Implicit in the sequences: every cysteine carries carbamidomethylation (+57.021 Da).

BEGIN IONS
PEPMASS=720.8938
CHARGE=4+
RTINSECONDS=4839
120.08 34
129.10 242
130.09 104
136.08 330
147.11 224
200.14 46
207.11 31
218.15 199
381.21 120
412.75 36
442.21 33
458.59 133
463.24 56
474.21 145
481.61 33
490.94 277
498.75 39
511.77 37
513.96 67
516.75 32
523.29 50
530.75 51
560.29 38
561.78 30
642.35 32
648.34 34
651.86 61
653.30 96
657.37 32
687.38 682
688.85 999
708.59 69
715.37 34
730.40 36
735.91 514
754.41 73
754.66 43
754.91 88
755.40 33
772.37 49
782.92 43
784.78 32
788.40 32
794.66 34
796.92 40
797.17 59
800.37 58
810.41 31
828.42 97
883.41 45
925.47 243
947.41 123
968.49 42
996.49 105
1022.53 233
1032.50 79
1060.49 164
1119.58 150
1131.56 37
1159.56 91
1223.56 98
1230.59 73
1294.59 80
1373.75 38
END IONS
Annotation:
147.11  y1
828.42  y8
925.47  y9
463.24  y9^2
1022.53  y10
511.77  y10^2
1119.58  y11
560.29  y11^2
651.86  b12^2
1373.75  b13
687.38  b13^2
458.59  b13^3
735.91  b14^2
490.94  b14^3
523.29  b15^3
129.10  y1-H2O
130.09  y1-NH3
810.41  y8-H2O
648.34  y13-H2O^2
First choice: LGLSRDPLAELHAPPPPPPPPQNASPSK - 90%
PTMs: none | Formula: C130H206N36O38 | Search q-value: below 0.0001 | Protein match: non-specific serine/threonine protein kinase (LOC113498080, A0A7E5VZN1)

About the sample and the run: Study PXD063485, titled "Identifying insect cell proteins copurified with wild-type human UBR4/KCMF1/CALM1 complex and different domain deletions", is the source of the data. The sample material stems from Trichoplusia ni. Experimental condition: strain: High Five cells; material: purified recombinant human UBR4/KCMF1/CALM1 complex with copurified insect proteins; extract: HisTrap affinity and size-exclusion purification. For digestion, trypsin was used. The instrument in this experiment was Orbitrap Exploris 480; ions were fragmented by HCD.